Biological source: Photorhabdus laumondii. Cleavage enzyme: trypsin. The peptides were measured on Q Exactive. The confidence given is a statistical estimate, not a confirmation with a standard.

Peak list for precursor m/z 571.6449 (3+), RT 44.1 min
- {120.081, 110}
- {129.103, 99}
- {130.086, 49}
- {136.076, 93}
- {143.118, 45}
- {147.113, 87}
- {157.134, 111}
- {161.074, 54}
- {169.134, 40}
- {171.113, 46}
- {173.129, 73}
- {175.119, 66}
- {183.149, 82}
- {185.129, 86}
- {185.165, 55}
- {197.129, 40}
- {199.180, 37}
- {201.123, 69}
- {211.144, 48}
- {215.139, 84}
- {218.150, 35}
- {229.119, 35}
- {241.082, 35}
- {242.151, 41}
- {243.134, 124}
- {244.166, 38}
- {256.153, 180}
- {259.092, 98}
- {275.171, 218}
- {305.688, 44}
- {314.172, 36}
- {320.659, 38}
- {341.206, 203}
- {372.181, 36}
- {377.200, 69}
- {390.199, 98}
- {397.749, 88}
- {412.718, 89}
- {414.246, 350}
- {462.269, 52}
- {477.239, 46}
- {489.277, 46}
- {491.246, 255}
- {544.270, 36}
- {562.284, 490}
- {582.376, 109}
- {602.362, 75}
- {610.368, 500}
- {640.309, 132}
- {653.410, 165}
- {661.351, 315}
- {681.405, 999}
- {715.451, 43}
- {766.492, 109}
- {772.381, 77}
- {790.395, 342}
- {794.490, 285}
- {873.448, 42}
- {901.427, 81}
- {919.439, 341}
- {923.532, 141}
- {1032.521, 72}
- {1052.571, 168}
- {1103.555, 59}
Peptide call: RGSLPVALEEVATDGAK (prob. 0.99)
Modifications: none
Precursor mass error: +1.4 ppm
Matched intensity: 86%
Order not fixed by the main ion series: R1-L4
Identified fragments:
- {120.081, 110} ?
- {129.103, 99} y1-H2O
- {130.086, 49} y1-NH3
- {136.076, 93} ?
- {143.118, 45} internal-VA-CO
- {147.113, 87} y1
- {157.134, 111} internal-AL-CO
- {161.074, 54} ?
- {169.134, 40} internal-PV-CO
- {171.113, 46} internal-VA
- {173.129, 73} ?
- {175.119, 66} ?
- {183.149, 82} internal-LP-CO
- {185.129, 86} internal-AL
- {185.165, 55} ?
- {197.129, 40} internal-PV
- {199.180, 37} ?
- {201.123, 69} y2-NH3
- {211.144, 48} internal-LP
- {215.139, 84} internal-LE-CO
- {218.150, 35} y2
- {229.119, 35} internal-EV
- {241.082, 35} internal-EE-H2O
- {242.151, 41} ?
- {243.134, 124} internal-LE
- {244.166, 38} ?
- {256.153, 180} b5^2+
- {259.092, 98} internal-EE
- {275.171, 218} y3
- {305.688, 44} b6^2+
- {314.172, 36} internal-ALE
- {320.659, 38} ?
- {341.206, 203} b7^2+
- {372.181, 36} internal-LEE
- {377.200, 69} ?
- {390.199, 98} y4
- {397.749, 88} b8^2+
- {412.718, 89} ?
- {414.246, 350} b4
- {462.269, 52} b9^2+
- {477.239, 46} ?
- {489.277, 46} ?
- {491.246, 255} y5
- {544.270, 36} y6-H2O
- {562.284, 490} y6
- {582.376, 109} a6
- {602.362, 75} ?
- {610.368, 500} b6
- {640.309, 132} ?
- {653.410, 165} a7
- {661.351, 315} y7
- {681.405, 999} b7
- {715.451, 43} ?
- {766.492, 109} a8
- {772.381, 77} y8-H2O
- {790.395, 342} y8
- {794.490, 285} b8
- {873.448, 42} ?
- {901.427, 81} y9-H2O
- {919.439, 341} y9
- {923.532, 141} b9
- {1032.521, 72} y10
- {1052.571, 168} b10
- {1103.555, 59} y11